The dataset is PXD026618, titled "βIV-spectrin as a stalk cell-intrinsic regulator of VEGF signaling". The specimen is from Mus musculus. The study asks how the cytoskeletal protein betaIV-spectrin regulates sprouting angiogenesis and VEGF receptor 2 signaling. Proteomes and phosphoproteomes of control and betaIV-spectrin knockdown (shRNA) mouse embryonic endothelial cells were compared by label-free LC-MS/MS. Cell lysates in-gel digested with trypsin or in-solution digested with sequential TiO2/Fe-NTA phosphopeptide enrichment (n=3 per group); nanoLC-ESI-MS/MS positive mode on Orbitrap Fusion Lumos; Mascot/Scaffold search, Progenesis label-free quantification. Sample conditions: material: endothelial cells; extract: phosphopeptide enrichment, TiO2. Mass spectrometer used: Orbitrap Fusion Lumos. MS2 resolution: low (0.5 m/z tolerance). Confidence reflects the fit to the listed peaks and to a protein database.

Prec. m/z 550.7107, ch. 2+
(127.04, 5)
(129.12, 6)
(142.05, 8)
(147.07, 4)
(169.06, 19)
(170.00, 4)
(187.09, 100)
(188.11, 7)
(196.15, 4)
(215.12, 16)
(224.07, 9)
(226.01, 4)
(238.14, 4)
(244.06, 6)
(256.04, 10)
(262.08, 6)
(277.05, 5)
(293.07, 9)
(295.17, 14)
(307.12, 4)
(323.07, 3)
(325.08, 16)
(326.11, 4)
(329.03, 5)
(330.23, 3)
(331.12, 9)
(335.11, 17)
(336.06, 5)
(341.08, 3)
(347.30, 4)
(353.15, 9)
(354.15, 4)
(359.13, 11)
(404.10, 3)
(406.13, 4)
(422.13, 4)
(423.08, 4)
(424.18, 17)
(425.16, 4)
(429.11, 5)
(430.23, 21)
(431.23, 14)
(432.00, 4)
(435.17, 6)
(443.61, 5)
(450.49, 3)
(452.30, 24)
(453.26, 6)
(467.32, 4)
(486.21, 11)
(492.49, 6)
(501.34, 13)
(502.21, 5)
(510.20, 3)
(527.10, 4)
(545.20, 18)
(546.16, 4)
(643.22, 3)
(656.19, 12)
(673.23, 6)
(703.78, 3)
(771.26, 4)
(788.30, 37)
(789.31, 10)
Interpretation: DVDQDVS[Phospho]DK
How sure: 99%
Modifications: phosphorylation on S7
Elemental formula: C40H66N11O23P
Error: -0.2 ppm
Intensity explained: 42%
Taxon: Mus musculus
Order not shown by the fragments: D1-V2, D5-V6
Peak annotations: 187.09 a2; 788.30 y7-H3PO4; 430.23 y4-H3PO4; 545.20 y5-H3PO4; 215.12 b2; 789.31 y7-H3PO4 13C; 331.12 y3-H3PO4; 129.12 y1-H2O; 673.23 y6-H3PO4; 262.08 y2; 429.11 y3; 546.16 y5-H3PO4 13C; 771.26 y6; 147.07 y1; 510.20 y4-H2O; 643.22 y5